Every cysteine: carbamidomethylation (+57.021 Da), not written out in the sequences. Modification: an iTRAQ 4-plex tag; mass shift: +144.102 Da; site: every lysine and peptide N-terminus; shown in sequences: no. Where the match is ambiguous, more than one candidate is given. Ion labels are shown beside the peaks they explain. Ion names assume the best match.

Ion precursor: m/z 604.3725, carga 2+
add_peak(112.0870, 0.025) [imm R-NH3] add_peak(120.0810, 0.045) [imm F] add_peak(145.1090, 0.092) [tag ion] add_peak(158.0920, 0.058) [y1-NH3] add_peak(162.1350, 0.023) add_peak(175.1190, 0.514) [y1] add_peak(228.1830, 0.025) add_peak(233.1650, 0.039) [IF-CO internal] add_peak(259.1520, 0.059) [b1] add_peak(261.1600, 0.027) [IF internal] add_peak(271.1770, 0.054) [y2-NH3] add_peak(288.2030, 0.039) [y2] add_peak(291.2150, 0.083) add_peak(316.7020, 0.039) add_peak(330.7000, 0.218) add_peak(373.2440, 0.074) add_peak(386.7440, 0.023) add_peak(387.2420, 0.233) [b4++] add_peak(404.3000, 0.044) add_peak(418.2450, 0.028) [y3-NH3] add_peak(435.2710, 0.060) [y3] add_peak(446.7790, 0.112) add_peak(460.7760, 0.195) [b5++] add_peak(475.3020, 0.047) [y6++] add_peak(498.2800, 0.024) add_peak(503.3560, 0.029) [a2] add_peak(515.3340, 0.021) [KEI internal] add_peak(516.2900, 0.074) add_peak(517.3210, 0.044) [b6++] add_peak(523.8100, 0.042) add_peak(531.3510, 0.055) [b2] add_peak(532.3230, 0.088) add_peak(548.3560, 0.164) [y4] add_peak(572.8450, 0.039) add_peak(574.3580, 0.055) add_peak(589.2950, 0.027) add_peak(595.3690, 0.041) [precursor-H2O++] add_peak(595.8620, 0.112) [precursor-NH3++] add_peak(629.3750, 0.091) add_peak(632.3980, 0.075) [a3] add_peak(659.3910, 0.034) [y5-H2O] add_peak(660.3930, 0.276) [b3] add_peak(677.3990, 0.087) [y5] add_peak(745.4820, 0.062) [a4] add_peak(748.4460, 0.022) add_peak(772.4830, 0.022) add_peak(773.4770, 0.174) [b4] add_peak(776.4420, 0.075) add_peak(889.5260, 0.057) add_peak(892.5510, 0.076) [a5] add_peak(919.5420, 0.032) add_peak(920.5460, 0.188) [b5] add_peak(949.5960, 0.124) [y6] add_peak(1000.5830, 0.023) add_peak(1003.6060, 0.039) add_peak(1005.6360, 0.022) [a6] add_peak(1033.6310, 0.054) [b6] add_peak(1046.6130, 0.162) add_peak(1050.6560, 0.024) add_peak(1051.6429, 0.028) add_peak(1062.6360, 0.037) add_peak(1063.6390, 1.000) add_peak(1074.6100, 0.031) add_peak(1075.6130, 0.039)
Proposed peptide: NKEIFLR
Reliability: 0.99
Not ruled out: nothing close
Modifications: only the fixed ones; Elemental formula: C50[13C]6H94N14[15N]2O13; Precursor error: -2.0 ppm; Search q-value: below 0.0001

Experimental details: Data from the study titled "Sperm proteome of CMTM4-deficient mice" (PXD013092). Species of origin: Mus musculus. Digest: trypsin. These spectra were measured on Q Exactive.